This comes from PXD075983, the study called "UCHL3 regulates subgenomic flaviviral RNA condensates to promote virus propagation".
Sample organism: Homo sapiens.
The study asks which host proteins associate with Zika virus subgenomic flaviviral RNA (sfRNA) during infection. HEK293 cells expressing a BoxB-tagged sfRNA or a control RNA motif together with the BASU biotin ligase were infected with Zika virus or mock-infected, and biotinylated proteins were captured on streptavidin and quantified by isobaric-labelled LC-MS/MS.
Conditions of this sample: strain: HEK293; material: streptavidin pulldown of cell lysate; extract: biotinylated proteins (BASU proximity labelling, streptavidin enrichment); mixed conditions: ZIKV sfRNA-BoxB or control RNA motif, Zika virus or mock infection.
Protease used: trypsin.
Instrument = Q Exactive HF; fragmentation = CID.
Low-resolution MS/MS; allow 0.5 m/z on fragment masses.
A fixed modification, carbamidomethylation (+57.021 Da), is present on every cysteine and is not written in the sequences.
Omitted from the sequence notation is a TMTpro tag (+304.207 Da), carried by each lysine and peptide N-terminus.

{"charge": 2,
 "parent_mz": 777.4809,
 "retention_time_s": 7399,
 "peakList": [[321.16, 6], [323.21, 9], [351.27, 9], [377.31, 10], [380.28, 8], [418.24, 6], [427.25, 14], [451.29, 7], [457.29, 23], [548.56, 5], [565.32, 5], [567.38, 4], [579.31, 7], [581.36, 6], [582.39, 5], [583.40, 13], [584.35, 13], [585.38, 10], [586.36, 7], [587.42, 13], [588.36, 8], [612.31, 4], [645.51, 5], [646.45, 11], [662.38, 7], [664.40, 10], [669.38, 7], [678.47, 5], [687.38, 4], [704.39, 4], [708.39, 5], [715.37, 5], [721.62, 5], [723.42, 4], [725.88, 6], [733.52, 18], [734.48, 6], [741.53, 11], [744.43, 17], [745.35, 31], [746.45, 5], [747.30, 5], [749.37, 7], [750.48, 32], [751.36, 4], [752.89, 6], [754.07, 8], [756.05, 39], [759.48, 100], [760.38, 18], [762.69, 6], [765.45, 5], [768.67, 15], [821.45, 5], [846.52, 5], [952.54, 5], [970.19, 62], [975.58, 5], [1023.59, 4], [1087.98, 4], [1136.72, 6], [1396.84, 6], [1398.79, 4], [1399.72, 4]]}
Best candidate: LLAMLEQK, very likely
PTMs: only the fixed ones
Molecular formula: C58[13C]14H126N12[15N]4O18S
Calculated mass: 1552.9508 Da
Share of listed intensity explained: 14%
Cleavages seen: 7 of 7
Taxon: Homo sapiens
Neutral mass: 1552.947 Da
Ions assigned:
451.29  y1
579.31  y2
708.39  y3
821.45  y4
952.54  y5
1023.59  y6
1136.72  y7
418.24  b1
733.52  b4
846.52  b5
975.58  b6
715.37  b4-H2O
768.67  prec-H2O++
734.48  b4 M+1